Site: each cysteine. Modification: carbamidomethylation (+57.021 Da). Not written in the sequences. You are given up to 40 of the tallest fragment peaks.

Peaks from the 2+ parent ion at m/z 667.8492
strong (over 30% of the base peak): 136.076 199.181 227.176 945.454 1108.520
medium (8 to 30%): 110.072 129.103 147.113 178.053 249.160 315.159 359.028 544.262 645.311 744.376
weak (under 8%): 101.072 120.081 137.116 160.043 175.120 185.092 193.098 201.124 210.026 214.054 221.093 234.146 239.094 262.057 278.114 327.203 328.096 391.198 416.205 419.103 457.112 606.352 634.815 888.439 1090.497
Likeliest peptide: IIYGGSVTGATCK(+8) (confident)
Molecular formula: C51[13C]6H95N13[15N]2O19S
Calculated monoisotopic mass: 1333.6791 Da
Explained intensity: 73%
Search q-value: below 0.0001
Protein match: Triosephosphate isomerase (TPI1, P60174)
Residues: 207-219
Observed mass: 1333.684 Da
Residues whose order the peaks leave open: G5-S6, G9-A10, C12-K13
Peak assignments:
- a2, 199.181
- y11, 1108.520
- imm Y, 136.076
- b2, 227.176
- y10, 945.454
- y6, 645.311
- y5, 544.262
- y2, 315.159
- y7, 744.376
- y3, 416.205
- int(IYGG), 391.198
- y9, 888.439
- y11-H2O, 1090.497
- int(YG), 221.093
- int(VT), 201.124
- int(YGG), 278.114
- y1-H2O, 137.116
- int(YG-CO), 193.098

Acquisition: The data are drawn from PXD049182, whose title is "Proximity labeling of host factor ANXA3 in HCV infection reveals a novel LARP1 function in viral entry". Experimental condition: organism: Homo sapiens; hepatitis C virus; strain: Huh7.5; material: cell lysate streptavidin pull-down; extract: biotinylated proteins, streptavidin enrichment, in-gel trypsin digest. Proteins were subjected to digestion with trypsin. Instrument and fragmentation method: Q Exactive, HCD.